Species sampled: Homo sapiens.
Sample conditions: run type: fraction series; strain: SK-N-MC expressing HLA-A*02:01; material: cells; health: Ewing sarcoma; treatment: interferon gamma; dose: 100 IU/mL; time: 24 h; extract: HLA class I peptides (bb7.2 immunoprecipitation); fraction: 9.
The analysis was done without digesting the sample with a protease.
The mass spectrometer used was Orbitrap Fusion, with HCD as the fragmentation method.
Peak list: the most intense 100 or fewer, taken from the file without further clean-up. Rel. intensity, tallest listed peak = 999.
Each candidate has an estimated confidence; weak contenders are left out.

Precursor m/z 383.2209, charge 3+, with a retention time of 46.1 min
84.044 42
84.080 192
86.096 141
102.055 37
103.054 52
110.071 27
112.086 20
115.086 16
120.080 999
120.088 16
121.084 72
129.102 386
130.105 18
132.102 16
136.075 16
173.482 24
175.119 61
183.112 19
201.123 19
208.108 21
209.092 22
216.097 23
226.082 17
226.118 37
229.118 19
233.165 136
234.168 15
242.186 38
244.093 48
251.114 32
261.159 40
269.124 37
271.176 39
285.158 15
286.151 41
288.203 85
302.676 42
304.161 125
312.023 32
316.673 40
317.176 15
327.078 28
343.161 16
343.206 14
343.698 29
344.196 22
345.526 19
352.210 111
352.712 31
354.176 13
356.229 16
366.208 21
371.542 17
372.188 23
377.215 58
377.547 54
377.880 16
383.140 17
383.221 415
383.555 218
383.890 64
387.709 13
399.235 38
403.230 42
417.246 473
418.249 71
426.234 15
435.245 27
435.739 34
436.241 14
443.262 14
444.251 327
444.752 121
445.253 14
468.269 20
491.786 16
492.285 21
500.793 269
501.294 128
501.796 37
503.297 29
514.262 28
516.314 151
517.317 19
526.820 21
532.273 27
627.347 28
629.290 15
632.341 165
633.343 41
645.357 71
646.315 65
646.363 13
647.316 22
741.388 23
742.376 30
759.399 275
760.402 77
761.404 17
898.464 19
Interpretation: FLKNEVERL, probability 99%
Molecular formula: C52H86N14O15 | Calculated mass: 1146.6397 Da | Mass error: +1.0 ppm | Share of listed intensity explained: 78% | Bond coverage: 8 of 8 | Protein: Coiled-coil domain-containing protein 6 (CCDC6, Q16204) | Location: 264-272
Fragment annotation:
132.102: y1
288.203: y2
417.246: y3
516.314: y4
645.357: y5
759.399: y6
444.251: y7^2
500.793: y8^2
261.159: b2
503.297: b4
632.341: b5
316.673: b5^2
366.208: b6^2
271.176: y2-NH3
399.235: y3-H2O
627.347: y5-H2O
741.388: y6-H2O
742.376: y6-NH3
435.245: y7-H2O^2
435.739: y7-NH3^2
491.786: y8-H2O^2
492.285: y8-NH3^2
233.165: a2
377.215: p-H2O^3
383.221: p^3
201.123: internal EV-CO
216.097: internal NE-CO
226.082: internal NE-H2O
229.118: internal EV
242.186: internal LK
244.093: internal NE
286.151: internal ER
343.161: internal NEV
354.176: internal KNE-H2O
356.229: internal LKN
372.188: internal KNE
514.262: internal EVER
84.044: immonium E-H2O
84.080: immonium K-NH3
86.096: immonium L/I
102.055: immonium E
112.086: immonium R-NH3
120.080: immonium F
121.084: immonium F 13C
234.168: a2 13C
317.176: b5^2 13C
377.547: p-H2O^3 13C
377.880: p-H2O^3 13C2
383.555: p^3 13C
383.890: p^3 13C2
418.249: y3 13C
436.241: y7-NH3^2 13C
444.752: y7^2 13C
445.253: y7^2 13C2
501.294: y8^2 13C
501.796: y8^2 13C2
517.317: y4 13C
633.343: b5 13C
646.363: y5 13C
760.402: y6 13C
761.404: y6 13C2